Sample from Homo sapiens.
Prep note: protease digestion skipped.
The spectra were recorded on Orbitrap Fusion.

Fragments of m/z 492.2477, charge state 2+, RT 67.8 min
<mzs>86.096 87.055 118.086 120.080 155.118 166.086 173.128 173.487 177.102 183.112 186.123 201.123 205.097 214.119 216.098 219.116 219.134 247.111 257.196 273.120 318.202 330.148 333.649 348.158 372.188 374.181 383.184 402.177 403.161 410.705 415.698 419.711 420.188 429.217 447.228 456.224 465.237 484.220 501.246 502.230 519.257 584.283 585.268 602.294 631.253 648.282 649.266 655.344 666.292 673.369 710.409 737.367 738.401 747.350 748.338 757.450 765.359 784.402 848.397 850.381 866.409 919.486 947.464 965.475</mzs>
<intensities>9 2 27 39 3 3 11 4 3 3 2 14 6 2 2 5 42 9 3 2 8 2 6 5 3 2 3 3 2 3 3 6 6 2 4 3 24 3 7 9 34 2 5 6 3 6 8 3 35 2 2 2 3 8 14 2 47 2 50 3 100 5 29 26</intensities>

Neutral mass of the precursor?
Computed: 982.481 Da. Method: (m/z − 1.00728) × 2.

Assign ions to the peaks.
118.086: y1 +V | 219.134: y2 +T | 318.202: y3 +V | 465.237: y4 +M[Oxidation] | 205.097: b2 +FG | 420.188: b4 +TN | 519.257: b5 +V | 666.292: b6 +M[Oxidation] | 765.359: b7 +V | 866.409: b8 +T | 201.123: y2-18 | 447.228: y4-18 | 402.177: b4-18 | 403.161: b4-17 | 501.246: b5-18 | 502.230: b5-17 | 602.294: b6-64 | 648.282: b6-18 | 649.266: b6-17 | 747.350: b7-18 | 748.338: b7-17 | 848.397: b8-18 | 177.102: a2 | 737.367: a7 | 186.123: int. NV-28 | 214.119: int. NV | 216.098: int. TN | 219.116: int. VM[Oxidation]-28 | 247.111: int. VM[Oxidation] | 273.120: int. GTN | 330.148: int. M[Oxidation]VT-18 | 348.158: int. M[Oxidation]VT | 372.188: int. GTNV | 87.055: immonium N | 120.080: immonium F

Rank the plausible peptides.
#1 FGTNVM[Oxidation]VTV, 0.98

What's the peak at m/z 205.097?
The peak at m/z 205.097 is assigned to b2, which represents the first 2 residues (FG), charge 1+.